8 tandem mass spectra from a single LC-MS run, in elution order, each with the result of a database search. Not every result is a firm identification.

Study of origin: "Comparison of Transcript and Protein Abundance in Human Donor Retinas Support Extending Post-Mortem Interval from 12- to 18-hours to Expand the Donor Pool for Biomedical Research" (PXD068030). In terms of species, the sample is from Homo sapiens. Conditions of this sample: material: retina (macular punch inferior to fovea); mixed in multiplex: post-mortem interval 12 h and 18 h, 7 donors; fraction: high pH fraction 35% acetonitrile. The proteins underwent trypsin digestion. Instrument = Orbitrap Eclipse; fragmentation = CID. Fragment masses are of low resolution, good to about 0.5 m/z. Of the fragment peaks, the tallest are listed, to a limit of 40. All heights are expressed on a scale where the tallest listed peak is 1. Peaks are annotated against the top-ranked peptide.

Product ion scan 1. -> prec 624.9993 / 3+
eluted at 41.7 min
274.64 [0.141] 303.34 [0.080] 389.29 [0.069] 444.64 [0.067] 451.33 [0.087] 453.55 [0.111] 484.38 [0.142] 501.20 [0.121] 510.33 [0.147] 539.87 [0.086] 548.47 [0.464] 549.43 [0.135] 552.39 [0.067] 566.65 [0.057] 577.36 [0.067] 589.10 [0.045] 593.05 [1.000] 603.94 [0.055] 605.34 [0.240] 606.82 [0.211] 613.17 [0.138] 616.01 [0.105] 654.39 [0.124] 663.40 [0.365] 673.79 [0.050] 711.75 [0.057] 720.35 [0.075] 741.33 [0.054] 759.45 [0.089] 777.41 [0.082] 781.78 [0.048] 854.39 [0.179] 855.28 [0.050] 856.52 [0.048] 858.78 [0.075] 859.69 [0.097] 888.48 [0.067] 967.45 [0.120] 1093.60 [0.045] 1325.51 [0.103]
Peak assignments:
- 451.33: y1 +K(tmtpro)
- 548.47: y2 +P
- 274.64: y2++
- 605.34: y3 +G
- 303.34: y3++
- 720.35: y4 +D
- 777.41: y5 +G
- 389.29: y5++
- 510.33: y7++ +LE
- 566.65: y8++ +L
- 741.33: b6
- 854.39: b7 +L
- 967.45: b8 +L
- 484.38: b8++
- 577.36: b10++ +EG
- 1325.51: b12 +DG
- 663.40: b12++
- 711.75: b13++ +P
- 759.45: y5-H2O
- 888.48: y6-H2O
- 501.20: y7-H2O++
- 539.87: b9-H2O++
- 654.39: b12-H2O++
- 549.43: y2 isotope
- 855.28: b7 isotope
Suggested sequence: IHC(cam)TQTLLEGDGPK(tmtpro) - high

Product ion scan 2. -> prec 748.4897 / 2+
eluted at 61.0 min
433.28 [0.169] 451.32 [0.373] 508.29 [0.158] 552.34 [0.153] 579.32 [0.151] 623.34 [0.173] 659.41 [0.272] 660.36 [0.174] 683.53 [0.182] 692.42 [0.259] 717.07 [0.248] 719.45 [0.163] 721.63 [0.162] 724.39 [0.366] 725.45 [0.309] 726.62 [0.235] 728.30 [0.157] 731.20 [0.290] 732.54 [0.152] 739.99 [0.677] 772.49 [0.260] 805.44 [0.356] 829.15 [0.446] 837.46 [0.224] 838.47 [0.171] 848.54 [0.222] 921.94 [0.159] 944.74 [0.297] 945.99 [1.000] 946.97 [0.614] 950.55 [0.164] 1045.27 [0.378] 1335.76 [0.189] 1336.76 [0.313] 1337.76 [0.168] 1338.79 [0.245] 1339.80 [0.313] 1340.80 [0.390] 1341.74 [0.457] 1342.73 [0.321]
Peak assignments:
- 451.32: y1 +K(tmtpro)
- 552.34: y2 +T
- 623.34: y3 +A
- 724.39: y4 +T
- 837.46: y5 +L
- 950.55: y6 +L
- 433.28: b1 +(tmtpro)-Q
- 659.41: b3 +LL
- 772.49: b4 +L
Suggested sequence: (tmtpro)-QLLLTATK(tmtpro) - high

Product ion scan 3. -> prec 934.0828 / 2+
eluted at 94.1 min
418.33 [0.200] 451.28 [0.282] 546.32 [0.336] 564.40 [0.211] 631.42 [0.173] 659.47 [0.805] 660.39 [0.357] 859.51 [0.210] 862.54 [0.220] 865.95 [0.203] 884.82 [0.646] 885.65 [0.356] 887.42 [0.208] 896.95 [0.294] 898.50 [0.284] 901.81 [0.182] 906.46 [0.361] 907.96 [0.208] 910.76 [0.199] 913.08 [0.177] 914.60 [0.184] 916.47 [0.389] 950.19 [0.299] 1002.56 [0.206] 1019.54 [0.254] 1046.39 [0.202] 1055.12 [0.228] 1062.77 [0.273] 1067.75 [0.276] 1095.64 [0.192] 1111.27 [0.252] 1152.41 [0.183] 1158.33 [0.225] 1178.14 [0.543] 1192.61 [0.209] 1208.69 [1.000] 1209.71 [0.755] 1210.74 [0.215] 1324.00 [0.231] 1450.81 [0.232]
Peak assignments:
- 451.28: y1 +K(tmtpro)
- 564.40: y2 +L
- 1208.69: y8
- 418.33: b1 +(tmtpro)-I
- 546.32: b3 +AG
- 659.47: b4 +I
- 914.60: b7 +PSA
- 631.42: a4
- 660.39: b4 isotope
- 1209.71: y8 isotope
Suggested sequence: (tmtpro)-IAGIPSAFLELK(tmtpro) - high

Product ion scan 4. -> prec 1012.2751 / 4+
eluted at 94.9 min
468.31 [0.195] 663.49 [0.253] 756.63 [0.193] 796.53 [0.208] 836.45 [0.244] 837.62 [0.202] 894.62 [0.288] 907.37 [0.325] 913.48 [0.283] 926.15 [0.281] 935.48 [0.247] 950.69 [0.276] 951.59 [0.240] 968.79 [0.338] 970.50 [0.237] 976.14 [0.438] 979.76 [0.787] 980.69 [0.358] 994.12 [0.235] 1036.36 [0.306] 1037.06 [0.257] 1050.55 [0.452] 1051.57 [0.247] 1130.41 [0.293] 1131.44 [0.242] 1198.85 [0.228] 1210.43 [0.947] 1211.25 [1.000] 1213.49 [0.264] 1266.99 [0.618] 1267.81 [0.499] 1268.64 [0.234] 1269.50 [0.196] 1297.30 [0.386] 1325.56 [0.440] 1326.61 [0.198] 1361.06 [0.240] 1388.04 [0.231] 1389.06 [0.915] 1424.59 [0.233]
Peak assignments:
- 894.62: y5
- 1050.55: y6 +R
- 1361.06: y21++
- 836.45: b5
- 935.48: b6 +V
- 468.31: b6++
Suggested sequence: (tmtpro)-ALSFLVNDC(cam)SLIHNNVC(cam)MAAVFVDRAGEWK(tmtpro) picked at isotope +1 - very low

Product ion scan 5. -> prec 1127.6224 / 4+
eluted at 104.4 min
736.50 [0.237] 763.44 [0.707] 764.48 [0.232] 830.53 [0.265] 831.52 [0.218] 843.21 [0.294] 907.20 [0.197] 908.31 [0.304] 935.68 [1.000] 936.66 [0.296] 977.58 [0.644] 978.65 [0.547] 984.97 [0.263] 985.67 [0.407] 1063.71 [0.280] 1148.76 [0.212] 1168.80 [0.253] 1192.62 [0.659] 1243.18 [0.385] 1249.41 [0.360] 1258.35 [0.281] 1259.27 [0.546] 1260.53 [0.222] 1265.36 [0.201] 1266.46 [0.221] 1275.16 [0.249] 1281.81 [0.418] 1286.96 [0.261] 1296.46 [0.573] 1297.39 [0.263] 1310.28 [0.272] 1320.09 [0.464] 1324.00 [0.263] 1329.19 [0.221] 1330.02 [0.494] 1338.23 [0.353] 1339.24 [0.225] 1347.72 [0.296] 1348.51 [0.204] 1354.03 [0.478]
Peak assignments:
- 763.44: y4
- 843.21: y10++
- 985.67: y13++ +VGQ(deam)
- 1063.71: y14++ +R
- 1148.76: y16++ +GL
- 1192.62: y17++ +S
- 830.53: b5
- 977.58: b6 +F
- 1347.72: b24++
- 764.48: y4 isotope
Suggested sequence: (tmtpro)-LGELLFPSSLAGETLGSFSGLRVGQ(deam)ADDSTK(tmtpro)PTNK(tmtpro) picked at isotope +1 - low; (tmtpro)-LGELLFPSSLAGETLGSFSGLRVGQADDSTK(tmtpro)PTN(deam)K(tmtpro) picked at isotope +1 - very low; (tmtpro)-LGELLFPSSLAGETLGSFSGLRVGQADDSTK(tmtpro)PTNK(tmtpro) picked at isotope +2 - very low

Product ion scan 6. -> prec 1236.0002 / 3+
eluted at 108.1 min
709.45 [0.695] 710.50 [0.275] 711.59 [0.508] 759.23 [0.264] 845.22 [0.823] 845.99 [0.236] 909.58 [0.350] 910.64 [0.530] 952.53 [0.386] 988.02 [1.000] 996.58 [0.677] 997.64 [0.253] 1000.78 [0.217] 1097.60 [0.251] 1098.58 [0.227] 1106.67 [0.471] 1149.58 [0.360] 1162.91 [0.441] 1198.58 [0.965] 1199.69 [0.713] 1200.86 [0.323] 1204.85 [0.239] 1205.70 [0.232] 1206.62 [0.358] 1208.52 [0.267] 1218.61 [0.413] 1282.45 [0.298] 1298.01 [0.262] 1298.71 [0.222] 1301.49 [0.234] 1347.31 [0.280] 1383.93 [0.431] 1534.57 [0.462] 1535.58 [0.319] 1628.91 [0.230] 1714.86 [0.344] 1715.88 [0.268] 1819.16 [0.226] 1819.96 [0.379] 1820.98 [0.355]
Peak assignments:
- 709.45: y4
- 909.58: y6 +SL
- 1097.60: y8 +TS
- 1198.58: y9 +T
- 1714.86: y14
- 1000.78: y17++ +LTA
- 1206.62: b7
- 1819.96: b13
- 1204.85: b19++
- 996.58: y7 or b15++
- 710.50: y4 isotope
- 1199.69: y9 isotope
- 1715.88: y14 isotope
- 1820.98: b13 isotope
Suggested sequence: (tmtpro)-QIFLWDVNTLTALTASN(deam)NTVTTSSLSGNK(tmtpro) - very low; (tmtpro)-QIFLWDVNTLTALTASNN(deam)TVTTSSLSGNK(tmtpro) - very low; (tmtpro)-QIFLWDVNTLTALTASNNTVTTSSLSGN(deam)K(tmtpro) - very low

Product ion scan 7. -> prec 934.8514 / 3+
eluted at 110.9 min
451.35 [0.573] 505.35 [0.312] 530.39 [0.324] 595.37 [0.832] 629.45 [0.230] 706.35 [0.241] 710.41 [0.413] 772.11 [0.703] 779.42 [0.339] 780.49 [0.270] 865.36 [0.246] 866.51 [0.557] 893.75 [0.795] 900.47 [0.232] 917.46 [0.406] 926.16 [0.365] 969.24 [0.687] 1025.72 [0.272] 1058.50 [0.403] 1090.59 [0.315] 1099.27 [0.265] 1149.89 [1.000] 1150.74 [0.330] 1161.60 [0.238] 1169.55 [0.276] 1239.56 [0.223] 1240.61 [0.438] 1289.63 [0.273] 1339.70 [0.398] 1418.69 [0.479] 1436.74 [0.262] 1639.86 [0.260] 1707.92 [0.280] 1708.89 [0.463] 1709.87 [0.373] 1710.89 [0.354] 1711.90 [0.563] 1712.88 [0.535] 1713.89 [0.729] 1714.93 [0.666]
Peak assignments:
- 451.35: y1 +K(tmtpro)
- 772.11: y12++
- 865.36: y14++ +DA
- 893.75: y15++ +G
- 969.24: y16++ +C(triox)
- 1025.72: y17++ +L
- 1149.89: y19++ +TF
- 505.35: b2 +(tmtpro)-SI
- 866.51: b5 +TFL
- 1161.60: a8
- 1289.63: a10
- 1099.27: y18++ or b19-H2O++
Suggested sequence: (tmtpro)-SITFLC(triox)GDAGPLAVAAVLYHK(tmtpro) - low

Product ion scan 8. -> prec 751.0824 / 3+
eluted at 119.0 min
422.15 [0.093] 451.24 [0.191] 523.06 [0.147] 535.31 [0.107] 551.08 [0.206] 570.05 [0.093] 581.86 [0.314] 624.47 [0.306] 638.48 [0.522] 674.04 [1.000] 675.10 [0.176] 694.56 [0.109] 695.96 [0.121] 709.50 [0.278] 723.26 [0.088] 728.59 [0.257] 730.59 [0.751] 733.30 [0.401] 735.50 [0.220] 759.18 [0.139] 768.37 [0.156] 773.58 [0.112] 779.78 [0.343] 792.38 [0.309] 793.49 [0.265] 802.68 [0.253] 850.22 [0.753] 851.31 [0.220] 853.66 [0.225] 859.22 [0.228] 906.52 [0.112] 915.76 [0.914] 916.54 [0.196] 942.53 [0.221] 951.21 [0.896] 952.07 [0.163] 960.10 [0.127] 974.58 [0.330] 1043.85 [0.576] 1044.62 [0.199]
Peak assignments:
- 422.15: y4
- 535.31: y5 +L
- 735.50: y7 +SL
- 792.38: y8 +G
- 638.48: b9++
- 674.04: b10++ +A
- 730.59: b11++ +L
- 759.18: b12++ +G
- 802.68: b13++ +S
- 859.22: b14++ +L
- 915.76: b15++ +L
- 951.21: b16++ +A
- 1043.85: b18++ +QG
- 850.22: b14-H2O++
- 906.52: b15-H2O++
Suggested sequence: (tmtpro)-LDWATAEALALGSLLAQGF - low